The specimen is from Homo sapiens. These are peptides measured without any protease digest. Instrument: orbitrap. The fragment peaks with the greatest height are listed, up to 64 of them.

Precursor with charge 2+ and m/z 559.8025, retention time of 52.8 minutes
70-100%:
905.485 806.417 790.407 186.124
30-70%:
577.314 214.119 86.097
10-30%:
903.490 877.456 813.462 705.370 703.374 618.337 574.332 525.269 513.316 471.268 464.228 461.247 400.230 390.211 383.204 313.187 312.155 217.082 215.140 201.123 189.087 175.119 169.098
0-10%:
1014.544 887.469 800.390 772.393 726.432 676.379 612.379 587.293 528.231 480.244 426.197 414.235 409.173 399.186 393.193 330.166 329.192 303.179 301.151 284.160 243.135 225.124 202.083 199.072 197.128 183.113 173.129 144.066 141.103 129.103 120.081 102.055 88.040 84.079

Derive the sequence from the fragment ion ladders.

Precursor: m/z 559.8025; charge: 2+; neutral mass: 1117.590 Da.

Take water plus a proton (19.018) as the start and read the y series from the C-terminus:
y1 175.119: +156.101 = R
y2 303.179: +128.060 = Q
y3 400.230: +97.051 = P
y4 471.268: +71.038 = A
y5 618.337: +147.069 = F
y6 705.370: +87.033 = S
y7 806.417: +101.047 = T
y8 905.485: +99.068 = V
Delta (MH+ - last y): 213.11 = a gap consistent with G + R, or N + V

b series, reading in from the N-terminus, initial value a proton (1.007):
b2 214.119: +213.112 = a gap consistent with G + R, or N + V
b3 313.187: +99.068 = V
b4 414.235: +101.048 = T

Reading, N- to C-terminus: (213.112 Da)VTSFAPQR (unresolved stretches are given as masses).

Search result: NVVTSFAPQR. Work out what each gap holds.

Gap 213.112 -> NV (213.111)
Total: 1117.588 Da calculated, 1117.590 Da from the precursor.

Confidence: high, 99%
Fragment ions: 175.119 (y1) | 303.179 (y2) | 400.230 (y3) | 471.268 (y4) | 618.337 (y5) | 705.370 (y6) | 806.417 (y7) | 905.485 (y8) | 214.119 (b2) | 313.187 (b3) | 414.235 (b4) | 383.204 (y3-17) | 887.469 (y8-18) | 186.124 (a2) | 141.103 (int. AP-28) | 169.098 (int. AP) | 173.129 (int. VT-28) | 183.113 (int. VT-18) | 189.087 (int. TS) | 201.123 (int. VT) | 120.081 (imm(F))